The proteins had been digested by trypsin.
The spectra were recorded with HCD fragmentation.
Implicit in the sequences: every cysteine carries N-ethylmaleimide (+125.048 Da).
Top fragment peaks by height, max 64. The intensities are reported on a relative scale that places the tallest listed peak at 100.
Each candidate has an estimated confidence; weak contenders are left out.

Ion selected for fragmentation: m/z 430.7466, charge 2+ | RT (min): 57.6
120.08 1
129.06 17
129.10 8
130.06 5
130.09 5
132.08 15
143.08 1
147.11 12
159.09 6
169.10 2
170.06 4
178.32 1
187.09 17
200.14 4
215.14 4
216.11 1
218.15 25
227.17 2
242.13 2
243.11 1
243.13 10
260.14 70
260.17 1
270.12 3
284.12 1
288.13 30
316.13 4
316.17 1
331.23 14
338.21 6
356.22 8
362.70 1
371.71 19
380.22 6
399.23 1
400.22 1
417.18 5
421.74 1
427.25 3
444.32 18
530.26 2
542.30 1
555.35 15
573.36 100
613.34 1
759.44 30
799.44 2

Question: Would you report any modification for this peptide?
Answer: None.

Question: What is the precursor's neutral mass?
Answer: Applying (m/z − 1.00728) × 2 yields 859.479 Da.

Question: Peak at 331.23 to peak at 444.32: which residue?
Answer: The distance between the peaks is 113.09, which fits the residue mass of leucine or isoleucine (L/I), 113.08.

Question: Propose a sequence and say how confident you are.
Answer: TWELLAK [secure]

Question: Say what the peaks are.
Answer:
m/z 129.10: y_1-H2O
m/z 130.09: y_1-NH3
m/z 147.11: y_1
m/z 159.09: immonium W
m/z 200.14: y_2-H2O
m/z 215.14: internal-EL-CO
m/z 218.15: y_2
m/z 227.17: internal-LL
m/z 243.13: internal-EL
m/z 260.14: a_2
m/z 270.12: b_2-H2O
m/z 288.13: b_2
m/z 316.13: internal-WE
m/z 331.23: y_3
m/z 338.21: internal-ELL-H2O
m/z 356.22: internal-ELL
m/z 371.71: y_6-NH3^2
m/z 380.22: y_6^2
m/z 417.18: b_3
m/z 421.74: p-H2O^2
m/z 427.25: internal-ELLA
m/z 444.32: y_4
m/z 530.26: b_4
m/z 542.30: internal-WELL
m/z 555.35: y_5-H2O
m/z 573.36: y_5
m/z 759.44: y_6

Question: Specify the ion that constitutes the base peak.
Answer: m/z 573.36 is labelled y_5, which refers to the last 5 residues (ELLAK), charge 1+.